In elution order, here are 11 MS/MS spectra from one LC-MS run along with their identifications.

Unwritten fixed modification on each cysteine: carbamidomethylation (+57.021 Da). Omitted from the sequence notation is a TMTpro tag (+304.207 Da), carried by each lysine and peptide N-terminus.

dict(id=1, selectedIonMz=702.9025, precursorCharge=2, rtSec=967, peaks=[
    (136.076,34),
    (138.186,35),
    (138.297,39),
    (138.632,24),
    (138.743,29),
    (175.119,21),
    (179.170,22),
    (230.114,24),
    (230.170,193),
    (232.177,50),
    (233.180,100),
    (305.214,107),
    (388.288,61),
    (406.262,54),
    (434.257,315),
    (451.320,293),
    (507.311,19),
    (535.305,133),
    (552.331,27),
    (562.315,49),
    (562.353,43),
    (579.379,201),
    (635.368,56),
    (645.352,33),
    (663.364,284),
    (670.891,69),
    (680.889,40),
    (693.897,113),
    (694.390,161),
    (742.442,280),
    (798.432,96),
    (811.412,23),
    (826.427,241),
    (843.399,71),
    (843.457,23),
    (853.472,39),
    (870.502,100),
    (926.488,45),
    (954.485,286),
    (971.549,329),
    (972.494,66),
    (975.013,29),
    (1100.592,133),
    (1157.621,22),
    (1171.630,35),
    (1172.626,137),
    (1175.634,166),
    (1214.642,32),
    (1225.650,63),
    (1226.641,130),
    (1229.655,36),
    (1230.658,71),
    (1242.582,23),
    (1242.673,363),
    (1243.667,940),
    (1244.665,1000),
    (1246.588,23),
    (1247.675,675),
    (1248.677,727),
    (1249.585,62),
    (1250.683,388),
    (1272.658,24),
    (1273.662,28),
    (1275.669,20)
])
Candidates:
1) EGATYQK (strong, 95%)
Formula: C50[13C]14H103N11[15N]4O19; Mass error: -0.1 ppm; Precursor neutral mass: 1403.790 Da; Specificity: one end was not made by the enzyme
Ions assigned: y6 = 971.549, b1 = 434.257, y1 = 451.320, b6 = 954.485, b4 = 663.364, y3 = 742.442, b5 = 826.427, y2 = 579.379, parent-NH3^2 = 694.390, parent-H2O^2 = 693.897, intact tag = 305.214, a5 = 798.432, a4 = 635.368, a1 = 406.262, b3 = 562.315, a6 = 926.488, y2-NH3 = 562.353, imm(Y) = 136.076, b4-H2O = 645.352, int. GAT = 230.114

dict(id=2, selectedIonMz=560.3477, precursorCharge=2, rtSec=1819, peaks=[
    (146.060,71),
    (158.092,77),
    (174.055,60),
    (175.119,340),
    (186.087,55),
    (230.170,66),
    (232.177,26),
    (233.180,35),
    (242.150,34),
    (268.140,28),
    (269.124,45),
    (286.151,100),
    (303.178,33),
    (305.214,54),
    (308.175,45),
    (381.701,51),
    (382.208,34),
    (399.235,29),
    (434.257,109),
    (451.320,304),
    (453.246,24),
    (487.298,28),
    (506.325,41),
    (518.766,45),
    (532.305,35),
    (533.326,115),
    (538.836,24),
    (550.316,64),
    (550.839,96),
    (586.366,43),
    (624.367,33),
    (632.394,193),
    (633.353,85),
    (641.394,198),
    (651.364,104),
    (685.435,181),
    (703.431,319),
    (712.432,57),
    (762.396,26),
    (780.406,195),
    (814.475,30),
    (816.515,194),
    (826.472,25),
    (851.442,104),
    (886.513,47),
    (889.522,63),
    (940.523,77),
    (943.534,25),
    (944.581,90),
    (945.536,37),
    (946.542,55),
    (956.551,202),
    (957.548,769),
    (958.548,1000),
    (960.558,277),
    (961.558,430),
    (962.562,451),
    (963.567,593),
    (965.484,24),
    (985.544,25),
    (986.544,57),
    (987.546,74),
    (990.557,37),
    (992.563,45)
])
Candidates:
1) EVVALQR isolated at M+1 (very strong, 99%)
Formula: C43[13C]7H88N12[15N]2O14; Taxon: Mus musculus; Precursor neutral mass: 1118.681 Da (M+1 peak)
Ions assigned: y1 = 175.119, b4 = 703.431, b5 = 816.515, b3 = 632.394, y6 = 685.435, b2 = 533.326, b1 = 434.257, y2-NH3 = 286.151, parent-H2O^2 = 550.839, b6 = 944.581, y1-NH3 = 158.092, intact tag = 305.214, y5 = 586.366, y2 = 303.178, y3-NH3 = 399.235, y4 = 487.298

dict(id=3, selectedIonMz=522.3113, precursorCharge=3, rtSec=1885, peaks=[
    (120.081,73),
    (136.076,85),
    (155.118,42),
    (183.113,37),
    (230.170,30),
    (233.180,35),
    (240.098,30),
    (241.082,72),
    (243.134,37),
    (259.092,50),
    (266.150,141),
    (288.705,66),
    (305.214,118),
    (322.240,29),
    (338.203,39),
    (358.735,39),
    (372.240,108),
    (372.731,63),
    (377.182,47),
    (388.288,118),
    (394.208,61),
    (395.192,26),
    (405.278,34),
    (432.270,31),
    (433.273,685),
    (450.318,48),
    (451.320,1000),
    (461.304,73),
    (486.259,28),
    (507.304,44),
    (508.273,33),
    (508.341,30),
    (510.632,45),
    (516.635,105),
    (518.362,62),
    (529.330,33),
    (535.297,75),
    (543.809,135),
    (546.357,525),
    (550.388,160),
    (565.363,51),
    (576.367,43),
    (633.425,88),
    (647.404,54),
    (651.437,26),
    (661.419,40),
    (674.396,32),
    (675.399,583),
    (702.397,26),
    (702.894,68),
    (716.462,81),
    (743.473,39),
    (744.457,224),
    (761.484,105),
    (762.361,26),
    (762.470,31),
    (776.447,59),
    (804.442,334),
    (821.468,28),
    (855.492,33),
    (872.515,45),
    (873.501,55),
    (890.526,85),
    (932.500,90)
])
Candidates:
1) QIEEQT(-h2o)VK (strong, 90%)
Formula: C57[13C]14H119N13[15N]4O21; Mass error: +0.2 ppm; Taxon: Mus musculus; Precursor neutral mass: 1563.912 Da
Ions assigned: y1 = 451.320, b1 = 433.273, b3 = 675.399, b2 = 546.357, b4 = 804.442, y4-NH3 = 744.457, y2 = 550.388, intact tag = 305.214, y4-H2O^2 = 372.240, y4 = 761.484, parent-NH3^3 = 516.635, b5 = 932.500, y3 = 633.425, y5 = 890.526, int. EE-H2O = 241.082, y4-NH3^2 = 372.731, a2 = 518.362, a4 = 776.447, y5-NH3 = 873.501, a3 = 647.404, int. EE = 259.092, y5-H2O = 872.515, int. T(-h2o)V-CO = 155.118, y4-H2O = 743.473, int. T(-h2o)V = 183.113, int. IE = 243.134, a1 = 405.278, b2-NH3 = 529.330

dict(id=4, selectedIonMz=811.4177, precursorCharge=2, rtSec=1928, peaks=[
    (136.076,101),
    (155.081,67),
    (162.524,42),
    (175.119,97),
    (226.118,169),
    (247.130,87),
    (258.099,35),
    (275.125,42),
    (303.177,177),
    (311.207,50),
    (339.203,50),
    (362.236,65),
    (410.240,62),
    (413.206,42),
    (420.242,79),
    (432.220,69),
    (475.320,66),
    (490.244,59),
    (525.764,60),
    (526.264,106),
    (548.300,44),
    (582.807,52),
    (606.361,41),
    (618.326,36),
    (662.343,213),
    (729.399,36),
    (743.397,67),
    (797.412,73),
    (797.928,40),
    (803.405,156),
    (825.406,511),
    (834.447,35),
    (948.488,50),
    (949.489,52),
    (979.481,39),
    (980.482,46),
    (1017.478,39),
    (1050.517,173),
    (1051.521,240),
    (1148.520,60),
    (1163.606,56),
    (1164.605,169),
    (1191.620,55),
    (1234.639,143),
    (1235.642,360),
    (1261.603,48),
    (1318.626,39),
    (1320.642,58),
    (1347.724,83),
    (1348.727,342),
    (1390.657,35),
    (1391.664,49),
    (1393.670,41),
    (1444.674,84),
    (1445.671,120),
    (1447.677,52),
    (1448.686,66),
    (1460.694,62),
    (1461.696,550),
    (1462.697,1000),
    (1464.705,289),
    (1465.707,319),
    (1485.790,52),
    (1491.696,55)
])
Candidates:
1) GLMNNNIEEQR (strong, 90%)
Formula: C60[13C]7H113N19[15N]2O23S; Mass error: -0.4 ppm; Taxon: Mus musculus; Precursor neutral mass: 1620.821 Da; Specificity: one end was not made by the enzyme
Ions assigned: y2 = 303.177, y1 = 175.119, y3 = 432.220, b2 = 475.320, b1 = 362.236, b6 M+1 = 949.489, b6 = 948.488, b3 = 606.361, b5 = 834.447

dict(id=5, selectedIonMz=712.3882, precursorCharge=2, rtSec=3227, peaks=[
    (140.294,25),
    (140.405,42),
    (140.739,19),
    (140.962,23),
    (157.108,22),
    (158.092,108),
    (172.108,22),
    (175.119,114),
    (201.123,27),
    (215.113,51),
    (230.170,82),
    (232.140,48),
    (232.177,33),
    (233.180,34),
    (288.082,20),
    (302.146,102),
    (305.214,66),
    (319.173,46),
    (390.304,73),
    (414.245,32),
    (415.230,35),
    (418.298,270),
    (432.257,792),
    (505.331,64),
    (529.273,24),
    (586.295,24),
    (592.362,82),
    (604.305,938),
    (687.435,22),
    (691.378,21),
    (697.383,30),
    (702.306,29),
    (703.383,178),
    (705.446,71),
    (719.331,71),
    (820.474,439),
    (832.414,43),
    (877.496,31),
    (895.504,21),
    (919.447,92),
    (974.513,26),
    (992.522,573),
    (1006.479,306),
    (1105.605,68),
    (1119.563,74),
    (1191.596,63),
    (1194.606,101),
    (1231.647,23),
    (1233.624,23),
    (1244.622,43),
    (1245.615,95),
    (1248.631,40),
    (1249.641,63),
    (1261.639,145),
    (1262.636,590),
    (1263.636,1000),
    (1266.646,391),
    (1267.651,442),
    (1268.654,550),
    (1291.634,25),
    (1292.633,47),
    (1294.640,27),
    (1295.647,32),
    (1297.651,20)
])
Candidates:
1) LSSLDGDLSGR (very strong, 99%)
Formula: C53[13C]7H103N15[15N]2O22; Mass error: -1.4 ppm; Taxon: Mus musculus; Precursor neutral mass: 1422.762 Da; Specificity: one end was not made by the enzyme
Ions assigned: y6 = 604.305, y4 = 432.257, b7 = 992.522, b5 = 820.474, y10 = 1006.479, b1 = 418.298, parent-H2O^2 = 703.383, y1 = 175.119, y1-NH3 = 158.092, y3-NH3 = 302.146, y9 = 919.447, b3 = 592.362, a1 = 390.304, y7 = 719.331, b4 = 705.446, b8 = 1105.605, intact tag = 305.214, b2 = 505.331, y2-NH3 = 215.113, y2 = 232.140, y3 = 319.173, y8 = 832.414, y4-NH3 = 415.230, y4-H2O = 414.245, b6 = 877.496, y7-NH3 = 702.306, int. SL = 201.123, b7-H2O = 974.513, y5-H2O = 529.273, y6-H2O = 586.295, b10-H2O = 1231.647, y1-H2O = 157.108, b4-H2O = 687.435, int. DGD = 288.082

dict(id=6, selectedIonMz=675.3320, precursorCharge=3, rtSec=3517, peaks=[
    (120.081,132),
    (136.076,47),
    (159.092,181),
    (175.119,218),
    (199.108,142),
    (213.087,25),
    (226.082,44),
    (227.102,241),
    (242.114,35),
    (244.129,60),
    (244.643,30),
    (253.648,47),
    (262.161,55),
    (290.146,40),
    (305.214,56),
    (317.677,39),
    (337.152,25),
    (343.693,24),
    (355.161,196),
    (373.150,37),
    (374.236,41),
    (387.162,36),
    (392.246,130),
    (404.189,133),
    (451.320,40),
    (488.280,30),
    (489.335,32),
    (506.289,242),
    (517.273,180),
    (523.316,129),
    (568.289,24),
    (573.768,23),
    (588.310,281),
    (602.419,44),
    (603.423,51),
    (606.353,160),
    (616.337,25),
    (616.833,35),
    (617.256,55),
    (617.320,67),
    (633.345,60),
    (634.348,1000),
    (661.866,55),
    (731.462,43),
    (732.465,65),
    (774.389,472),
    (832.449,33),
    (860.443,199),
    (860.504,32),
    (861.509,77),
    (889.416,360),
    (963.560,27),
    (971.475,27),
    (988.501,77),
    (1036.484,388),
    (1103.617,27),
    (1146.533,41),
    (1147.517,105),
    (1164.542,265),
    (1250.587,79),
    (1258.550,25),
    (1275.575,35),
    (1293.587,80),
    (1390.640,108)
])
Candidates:
1) SNQPEQFDWAINDR (very strong, 99%)
Formula: C82[13C]7H131N23[15N]2O29; Mass error: +1.1 ppm; Taxon: Mus musculus; Precursor neutral mass: 2022.974 Da; Specificity: one end was not made by the enzyme
Ions assigned: b3 = 634.348, y6 = 774.389, y8 = 1036.484, y7 = 889.416, y5 = 588.310, y9 = 1164.542, b2 = 506.289, int. PE = 227.102, y1 = 175.119, b5 = 860.443, int. QPE = 355.161, imm(W) = 159.092, y4 = 517.273, a3 = 606.353, int. PE-CO = 199.108, y3 = 404.189, imm(F) = 120.081, b1 = 392.246, y11 = 1390.640, y9-NH3 = 1147.517, y10 = 1293.587, b8 = 1250.587, b6 = 988.501, b3-NH3 = 617.320, intact tag = 305.214, int. PEQFD = 617.256, y9-H2O = 1146.533, y2 = 290.146, int. DWA = 373.150, y3-NH3 = 387.162, y10-H2O = 1275.575, a5 = 832.449, b2-H2O = 488.280, b6-NH3 = 971.475, b3-H2O = 616.337, int. QPE-H2O = 337.152, y9-H2O^2 = 573.768

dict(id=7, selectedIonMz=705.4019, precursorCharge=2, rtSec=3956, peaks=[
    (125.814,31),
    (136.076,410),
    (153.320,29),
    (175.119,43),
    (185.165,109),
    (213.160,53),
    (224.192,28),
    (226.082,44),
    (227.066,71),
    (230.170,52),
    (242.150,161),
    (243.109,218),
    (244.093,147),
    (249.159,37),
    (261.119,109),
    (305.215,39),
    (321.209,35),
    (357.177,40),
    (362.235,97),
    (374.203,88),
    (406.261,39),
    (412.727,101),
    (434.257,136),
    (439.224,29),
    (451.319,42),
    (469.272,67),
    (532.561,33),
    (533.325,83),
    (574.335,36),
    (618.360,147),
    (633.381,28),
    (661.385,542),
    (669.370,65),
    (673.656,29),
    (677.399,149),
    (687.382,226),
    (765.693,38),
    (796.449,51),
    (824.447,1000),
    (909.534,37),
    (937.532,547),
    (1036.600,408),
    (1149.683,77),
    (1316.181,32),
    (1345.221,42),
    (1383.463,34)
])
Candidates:
1) EVQYIVLQN (very strong, 99%)
Formula: C58[13C]7H105N13[15N]2O19; Mass error: +0.4 ppm; Taxon: Mus musculus; Precursor neutral mass: 1408.789 Da; Specificity: one end was not made by the enzyme
Ions assigned: b4 = 824.447, b5 = 937.532, b3 = 661.385, imm(Y) = 136.076, b6 = 1036.600, y2-H2O = 243.109, int. LQ = 242.150, y2-NH3 = 244.093, b1 = 434.257, int. IV-CO = 185.165, y2 = 261.119, y3 = 374.203, b2 = 533.325, b7 = 1149.683, int. IV = 213.160, a4 = 796.449, y3-NH3 = 357.177, intact tag = 305.215, a1 = 406.261, a5 = 909.534

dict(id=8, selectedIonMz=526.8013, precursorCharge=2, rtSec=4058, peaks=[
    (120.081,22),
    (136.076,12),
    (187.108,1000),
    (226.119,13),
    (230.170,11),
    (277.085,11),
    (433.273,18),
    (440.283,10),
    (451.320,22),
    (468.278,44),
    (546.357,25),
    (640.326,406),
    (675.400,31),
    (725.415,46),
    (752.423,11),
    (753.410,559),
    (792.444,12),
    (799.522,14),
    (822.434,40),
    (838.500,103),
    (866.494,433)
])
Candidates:
1) YGDLLPA (strong, 90%)
Formula: C43[13C]7H78N8[15N]2O14; Mass error: +0.6 ppm; Precursor neutral mass: 1051.588 Da; Specificity: one end was not made by the enzyme
Ions assigned: y2 = 187.108, b4 = 753.410, b5 = 866.494, b3 = 640.326, a5 = 838.500, a4 = 725.415, b1 = 468.278, imm(Y) = 136.076, a1 = 440.283

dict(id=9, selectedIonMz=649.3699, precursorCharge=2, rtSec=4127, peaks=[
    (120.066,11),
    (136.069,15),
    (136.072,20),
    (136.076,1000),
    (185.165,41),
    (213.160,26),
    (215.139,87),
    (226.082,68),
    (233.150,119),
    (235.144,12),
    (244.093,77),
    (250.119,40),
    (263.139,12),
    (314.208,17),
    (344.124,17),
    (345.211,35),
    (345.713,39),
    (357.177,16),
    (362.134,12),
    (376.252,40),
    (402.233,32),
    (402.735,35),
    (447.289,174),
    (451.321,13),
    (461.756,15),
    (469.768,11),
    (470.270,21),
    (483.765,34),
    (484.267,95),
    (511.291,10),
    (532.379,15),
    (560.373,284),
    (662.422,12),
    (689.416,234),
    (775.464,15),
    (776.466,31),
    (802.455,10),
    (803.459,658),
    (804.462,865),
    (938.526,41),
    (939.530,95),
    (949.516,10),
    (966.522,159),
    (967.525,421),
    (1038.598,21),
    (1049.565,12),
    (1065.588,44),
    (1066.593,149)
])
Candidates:
1) AAIENYVLT (very strong, 99%)
Formula: C53[13C]7H97N11[15N]2O18; Mass error: +0.2 ppm; Taxon: Mus musculus; Precursor neutral mass: 1296.725 Da; Specificity: one end was not made by the enzyme
Ions assigned: imm(Y) = 136.076, b5 = 803.459, b3 = 560.373, b4 = 689.416, b2 = 447.289, b6 = 966.522, y2 = 233.150, y2-H2O = 215.139, int. EN = 244.093, int. EN-H2O = 226.082, b7 = 1065.588, int. VL-CO = 185.165, a6 = 938.526, b1 = 376.252, int. VL = 213.160, y3-H2O = 314.208, int. IEN = 357.177, a3 = 532.379, a5 = 775.464, int. YV = 263.139, int. YV-CO = 235.144, y1 = 120.066

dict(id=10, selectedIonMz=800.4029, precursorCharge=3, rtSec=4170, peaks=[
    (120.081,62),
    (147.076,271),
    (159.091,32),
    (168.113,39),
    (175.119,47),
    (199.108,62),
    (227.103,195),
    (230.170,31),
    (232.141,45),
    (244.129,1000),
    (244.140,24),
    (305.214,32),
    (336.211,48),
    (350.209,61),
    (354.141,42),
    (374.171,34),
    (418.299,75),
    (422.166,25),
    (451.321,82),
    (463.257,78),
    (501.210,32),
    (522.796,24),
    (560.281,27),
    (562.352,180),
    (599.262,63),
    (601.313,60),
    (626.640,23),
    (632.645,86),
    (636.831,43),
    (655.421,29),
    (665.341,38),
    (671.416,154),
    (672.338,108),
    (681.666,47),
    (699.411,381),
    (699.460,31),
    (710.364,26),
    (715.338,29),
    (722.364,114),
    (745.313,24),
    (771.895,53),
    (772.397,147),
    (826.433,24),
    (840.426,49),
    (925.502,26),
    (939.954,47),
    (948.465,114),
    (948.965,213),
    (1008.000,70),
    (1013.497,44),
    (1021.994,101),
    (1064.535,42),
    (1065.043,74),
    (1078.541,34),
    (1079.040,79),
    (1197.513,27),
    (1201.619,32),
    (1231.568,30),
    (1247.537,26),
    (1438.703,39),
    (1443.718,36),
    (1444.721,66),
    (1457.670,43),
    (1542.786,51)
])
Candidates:
1) LSGHPEFEAGNVHTDFIPQ (very strong, 99%)
Formula: C102[13C]7H160N26[15N]2O33; Mass error: -0.4 ppm; Taxon: Mus musculus; Precursor neutral mass: 2398.187 Da; Specificity: one end was not made by the enzyme
Ions assigned: y2 = 244.129, b4 = 699.411, y1 = 147.076, b15^2 M+1 = 948.965, y2-NH3 = 227.103, b3 = 562.352, a4 = 671.416, b11^2 = 722.364, b15^2 = 948.465, b16^2 = 1021.994, b17^2 M+1 = 1079.040, b6^2 = 463.257, b1 = 418.299, imm(F) = 120.081, b4^2 = 350.209, b8^2 = 601.313, b12^2 = 771.895, b12 = 1542.786, b13^2 = 840.426, b15-NH3^2 = 939.954, y13-NH3 = 1457.670, b9^2 = 636.831, int. HTD = 354.141, b10^2 = 665.341, b11 = 1443.718, b17^2 = 1078.541, int. PEF = 374.171, b8 = 1201.619, intact tag = 305.214, int. HTDF = 501.210, b6 = 925.502

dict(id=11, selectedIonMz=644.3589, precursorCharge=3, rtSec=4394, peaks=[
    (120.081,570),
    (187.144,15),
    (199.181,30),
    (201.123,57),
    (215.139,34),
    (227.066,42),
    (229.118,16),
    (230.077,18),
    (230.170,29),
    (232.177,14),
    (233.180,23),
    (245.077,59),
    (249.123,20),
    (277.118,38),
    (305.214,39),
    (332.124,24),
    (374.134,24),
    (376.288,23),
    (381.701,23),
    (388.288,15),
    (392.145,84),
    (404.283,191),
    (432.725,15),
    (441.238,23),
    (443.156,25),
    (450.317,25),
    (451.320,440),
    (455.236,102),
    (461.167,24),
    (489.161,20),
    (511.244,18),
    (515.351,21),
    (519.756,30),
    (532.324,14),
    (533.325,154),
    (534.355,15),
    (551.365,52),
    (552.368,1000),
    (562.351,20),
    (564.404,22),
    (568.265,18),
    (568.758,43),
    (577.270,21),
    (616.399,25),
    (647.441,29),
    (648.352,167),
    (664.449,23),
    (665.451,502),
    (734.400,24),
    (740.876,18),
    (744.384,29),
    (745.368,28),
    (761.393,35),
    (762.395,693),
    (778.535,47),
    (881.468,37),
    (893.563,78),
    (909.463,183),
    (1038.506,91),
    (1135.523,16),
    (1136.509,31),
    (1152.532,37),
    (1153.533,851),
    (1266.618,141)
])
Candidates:
1) VEDNFEDIITK (very strong, 99%)
Formula: C74[13C]14H141N15[15N]4O28; Mass error: +0.2 ppm; Taxon: Mus musculus; Precursor neutral mass: 1930.055 Da
Ions assigned: y2 = 552.368, b7 = 1153.533, b4 = 762.395, imm(F) = 120.081, y3 = 665.451, y1 = 451.320, b1 = 404.283, b5 = 909.463, b3 = 648.352, b2 = 533.325, b8 = 1266.618, b6 = 1038.506, int. FED = 392.145, y5 = 893.563, int. ED = 245.077, int. DI-CO = 201.123, y4 = 778.535, int. ED-H2O = 227.066, intact tag = 305.214, int. FE = 277.118, a5 = 881.468, int. IT = 215.139, b7-NH3 = 1136.509, y3-H2O = 647.441, b4-H2O = 744.384, b4-NH3 = 745.368, int. FED-H2O = 374.134, a4 = 734.400, a1 = 376.288, int. FE-CO = 249.123, int. DN = 230.077, b7-H2O = 1135.523, int. DI = 229.118, y2-H2O = 534.355, int. IT-CO = 187.144

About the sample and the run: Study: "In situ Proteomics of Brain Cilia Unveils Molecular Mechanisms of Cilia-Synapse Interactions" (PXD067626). The sample comes from Mus musculus. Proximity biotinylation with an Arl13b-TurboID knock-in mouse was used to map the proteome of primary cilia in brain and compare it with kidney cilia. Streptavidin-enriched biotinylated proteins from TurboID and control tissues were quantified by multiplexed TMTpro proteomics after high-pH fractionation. The sample: extract: streptavidin-enriched biotinylated proteins; fraction: fraction 4. The digesting enzyme was trypsin. Precursors were fragmented using HCD.